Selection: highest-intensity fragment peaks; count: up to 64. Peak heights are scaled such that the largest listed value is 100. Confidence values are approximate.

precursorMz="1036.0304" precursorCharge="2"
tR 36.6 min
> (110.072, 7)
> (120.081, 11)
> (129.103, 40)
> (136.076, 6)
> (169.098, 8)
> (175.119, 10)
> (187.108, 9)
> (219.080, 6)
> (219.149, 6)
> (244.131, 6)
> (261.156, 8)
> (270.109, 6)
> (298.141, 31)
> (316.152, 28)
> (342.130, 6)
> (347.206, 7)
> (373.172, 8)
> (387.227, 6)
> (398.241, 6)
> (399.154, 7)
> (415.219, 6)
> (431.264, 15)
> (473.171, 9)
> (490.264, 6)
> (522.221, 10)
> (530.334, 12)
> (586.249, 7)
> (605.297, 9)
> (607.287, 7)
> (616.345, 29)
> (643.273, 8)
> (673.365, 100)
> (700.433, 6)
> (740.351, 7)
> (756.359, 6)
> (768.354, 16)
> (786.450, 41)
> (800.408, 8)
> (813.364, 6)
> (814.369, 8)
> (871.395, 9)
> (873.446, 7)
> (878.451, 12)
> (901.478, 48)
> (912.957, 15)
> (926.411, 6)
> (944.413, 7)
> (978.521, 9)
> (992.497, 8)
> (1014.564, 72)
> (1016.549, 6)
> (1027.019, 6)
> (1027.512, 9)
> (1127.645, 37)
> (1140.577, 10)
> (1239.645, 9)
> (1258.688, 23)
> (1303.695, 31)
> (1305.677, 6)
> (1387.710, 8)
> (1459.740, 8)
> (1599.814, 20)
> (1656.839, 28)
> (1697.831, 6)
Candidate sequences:
1. VSEVGPDEMILDIGPATATR (99%)
Modifications: none; Precursor mass error: +7.7 ppm; Share of listed intensity explained: 63%; Bonds covered: 13 of 19; Observed mass: 2070.046 Da; Order taken from the database: V1-S2, P6-E8, P15-T17, A18-T19
Matched peaks:
> (110.072, 7) "?"
> (120.081, 11) "?"
> (129.103, 40) "?"
> (136.076, 6) "?"
> (169.098, 8) "b2-H2O"
> (175.119, 10) "y1"
> (187.108, 9) "b2"
> (219.080, 6) "?"
> (219.149, 6) "?"
> (244.131, 6) "int(ATA)"
> (261.156, 8) "?"
> (270.109, 6) "int(GPD)"
> (298.141, 31) "b3-H2O"
> (316.152, 28) "b3"
> (342.130, 6) "int(PDE)"
> (347.206, 7) "y3"
> (373.172, 8) "int(SEVG)"
> (387.227, 6) "a4"
> (398.241, 6) "?"
> (399.154, 7) "int(GPDE)"
> (415.219, 6) "b4"
> (431.264, 15) "?"
> (473.171, 9) "int(PDEM)"
> (490.264, 6) "?"
> (522.221, 10) "?"
> (530.334, 12) "?"
> (586.249, 7) "?"
> (605.297, 9) "?"
> (607.287, 7) "?"
> (616.345, 29) "y6"
> (643.273, 8) "?"
> (673.365, 100) "y7"
> (700.433, 6) "?"
> (740.351, 7) "?"
> (756.359, 6) "?"
> (768.354, 16) "?"
> (786.450, 41) "y8"
> (800.408, 8) "y15^2"
> (813.364, 6) "b8"
> (814.369, 8) "?"
> (871.395, 9) "?"
> (873.446, 7) "?"
> (878.451, 12) "y17^2"
> (901.478, 48) "y9"
> (912.957, 15) "?"
> (926.411, 6) "?"
> (944.413, 7) "b9"
> (978.521, 9) "?"
> (992.497, 8) "?"
> (1014.564, 72) "y10"
> (1016.549, 6) "?"
> (1027.019, 6) "prec-H2O^2"
> (1027.512, 9) "prec-NH3^2"
> (1127.645, 37) "y11"
> (1140.577, 10) "?"
> (1239.645, 9) "?"
> (1258.688, 23) "y12"
> (1303.695, 31) "?"
> (1305.677, 6) "?"
> (1387.710, 8) "?"
> (1459.740, 8) "?"
> (1599.814, 20) "y15"
> (1656.839, 28) "y16"
> (1697.831, 6) "?"
Likely also present: FVKDDYPDIYDAVVGLNK [z=2] - 261.156: y2; 431.264: y4; 530.334: y5; 605.297: b5; 700.433: y7; 768.354: b6; 1303.695: y12

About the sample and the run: Species in the dataset: Nitratidesulfovibrio vulgaris str. Hildenborough and Methanococcus maripaludis S2. Conditions of this sample: material: whole cells; medium: CCMA medium, anaerobic, 37 °C; time: stationary phase. The peptides result from digestion with trypsin. Data were collected with HCD fragmentation on Orbitrap Exploris 480.